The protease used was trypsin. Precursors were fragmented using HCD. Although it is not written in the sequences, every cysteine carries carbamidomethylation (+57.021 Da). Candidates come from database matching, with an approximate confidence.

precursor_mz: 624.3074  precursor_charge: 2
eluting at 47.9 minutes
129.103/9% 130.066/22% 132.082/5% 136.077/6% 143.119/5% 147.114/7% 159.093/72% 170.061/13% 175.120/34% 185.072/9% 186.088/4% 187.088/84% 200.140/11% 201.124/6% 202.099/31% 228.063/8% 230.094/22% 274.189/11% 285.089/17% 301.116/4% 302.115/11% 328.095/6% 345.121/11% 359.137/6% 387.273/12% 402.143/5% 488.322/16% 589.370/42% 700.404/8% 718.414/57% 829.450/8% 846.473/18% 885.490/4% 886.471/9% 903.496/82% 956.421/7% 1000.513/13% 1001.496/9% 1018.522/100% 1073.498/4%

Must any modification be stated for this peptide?
Yes, the peptide bears carbamylation on the N-terminus.

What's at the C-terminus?
Residue: arginine (R).

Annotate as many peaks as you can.
175.120 (y1) | 274.189 (y2) | 387.273 (y3) | 488.322 (y4) | 589.370 (y5) | 718.414 (y6) | 846.473 (y7) | 903.496 (y8) | 1018.522 (y9) | 230.094 (b1) | 345.121 (b2) | 402.143 (b3) | 1073.498 (b9) | 700.404 (y6-H2O) | 829.450 (y7-NH3) | 885.490 (y8-H2O) | 886.471 (y8-NH3) | 1000.513 (y9-H2O) | 1001.496 (y9-NH3) | 956.421 (b8-H2O) | 202.099 (a1) | 186.088 (internal-GQ) | 301.116 (internal-DGQ) | 159.093 (W immonium)

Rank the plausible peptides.
(carb)-WDGQETTLVR - confident, 99%